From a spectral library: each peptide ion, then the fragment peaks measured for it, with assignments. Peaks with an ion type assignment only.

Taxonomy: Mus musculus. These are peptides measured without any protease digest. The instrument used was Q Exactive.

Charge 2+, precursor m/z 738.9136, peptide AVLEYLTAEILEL
102.055	19	immonium E
132.102	16	y1
136.076	9	immonium Y
143.118	16	a2
171.113	20	b2
187.144	8	internal LT-CO
197.129	23	internal LT-H2O
199.180	4	internal IL-CO
201.087	12	internal AE
215.139	27	internal LT
227.176	5	internal IL
243.134	100	y2-H2O
261.143	10	y2
284.124	4	internal TAE-H2O
284.196	9	b3
302.135	8	internal TAE
314.171	7	internal AEI
356.218	6	y3-H2O
374.228	4	y3
406.197	9	internal LEY
413.239	11	b4
576.304	14	b5
772.423	5	b7-H2O
790.434	9	b7
843.456	11	b8-H2O
861.477	13	b8
972.505	9	b9-H2O
990.512	36	b9
1103.589	8	b10
Confidence: very high

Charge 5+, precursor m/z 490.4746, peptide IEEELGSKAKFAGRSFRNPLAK
102.055	6	immonium E
120.081	8	immonium F
129.102	14	y1-H2O
130.086	3	y1-NH3
147.112	4	y1
201.123	2	y2-NH3
215.138	12	a2
218.149	1	y2
231.097	4	internal EE-CO
241.081	6	internal EE-H2O
243.133	6	b2
259.091	4	internal EE
909.506	2	y17-NH3^2
1345.733	3	y12-H2O
1363.751	10	y12
1491.850	4	y13
1562.884	14	y14
1778.014	7	y16
1818.018	10	y17-NH3
1835.030	57	y17
1948.115	50	y18
2059.133	30	y19-H2O
2077.157	29	y19
2188.188	72	y20-H2O
2189.154	9	y20-NH3
2206.194	20	y20
2317.231	100	y21-H2O
2335.242	13	y21
2448.326	9	prec
Confidence: very high

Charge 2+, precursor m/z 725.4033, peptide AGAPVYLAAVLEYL
102.056	10	immonium E
129.066	3	b2
132.102	16	y1
136.076	100	immonium Y
169.134	5	internal PV-CO
197.129	9	internal PV
213.160	4	internal VL
215.139	3	internal LE-CO
242.151	5	internal AAV
243.134	13	internal LE
265.118	6	internal EY-CO
284.197	3	internal AVL
293.113	4	internal EY
295.165	46	y2
325.187	3	internal GAPV
342.205	4	internal VLE
355.233	4	internal LAAV
360.191	13	internal PVY
368.230	4	a5
396.225	5	b5
406.197	8	y3-H2O
413.239	3	internal AVLE
419.230	3	internal YLAA
473.276	9	internal PVYL
531.291	3	a6
544.313	11	internal PVYLA
559.289	5	b6
615.350	18	internal PVYLAA
644.373	4	a7
672.373	13	b7
743.407	13	b8
796.442	4	b9-H2O
814.446	22	b9
913.516	18	b10
1026.595	5	b11
Confidence: very high